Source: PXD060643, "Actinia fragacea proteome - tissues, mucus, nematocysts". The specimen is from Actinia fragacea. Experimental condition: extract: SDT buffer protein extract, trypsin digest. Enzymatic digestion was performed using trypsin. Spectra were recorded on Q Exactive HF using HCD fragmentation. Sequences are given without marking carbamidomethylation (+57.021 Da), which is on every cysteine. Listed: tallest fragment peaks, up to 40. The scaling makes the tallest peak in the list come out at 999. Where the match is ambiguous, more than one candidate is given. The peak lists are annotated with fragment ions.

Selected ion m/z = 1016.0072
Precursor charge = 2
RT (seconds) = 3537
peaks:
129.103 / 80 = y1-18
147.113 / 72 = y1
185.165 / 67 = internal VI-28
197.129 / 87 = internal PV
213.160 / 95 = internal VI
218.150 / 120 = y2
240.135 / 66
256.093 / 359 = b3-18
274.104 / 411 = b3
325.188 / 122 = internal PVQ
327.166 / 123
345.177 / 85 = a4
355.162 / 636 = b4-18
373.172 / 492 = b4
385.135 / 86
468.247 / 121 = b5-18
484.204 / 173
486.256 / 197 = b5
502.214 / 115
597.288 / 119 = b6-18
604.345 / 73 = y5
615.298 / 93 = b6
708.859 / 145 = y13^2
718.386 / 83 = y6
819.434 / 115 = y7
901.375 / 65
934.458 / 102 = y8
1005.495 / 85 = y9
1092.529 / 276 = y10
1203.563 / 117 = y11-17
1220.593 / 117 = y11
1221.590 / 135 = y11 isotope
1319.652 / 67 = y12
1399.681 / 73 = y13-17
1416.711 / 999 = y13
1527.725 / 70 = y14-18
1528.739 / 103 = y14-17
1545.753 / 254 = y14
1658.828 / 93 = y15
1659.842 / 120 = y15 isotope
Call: DGTVIEPVQSADTNWSIAK
Reliability: confident
PTMs: none; Elemental formula: C88H139N23O32; Monoisotopic mass: 2029.9956 Da; Explained intensity: 91%; Bonds covered: 14 of 18; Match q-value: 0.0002; Source protein: Proteasome subunit beta (LOC116306406, A0A6P8J431); Residues: 238-256; Precursor neutral mass: 2030.000 Da; Residues whose order the peaks leave open: D1-T3, W15-I17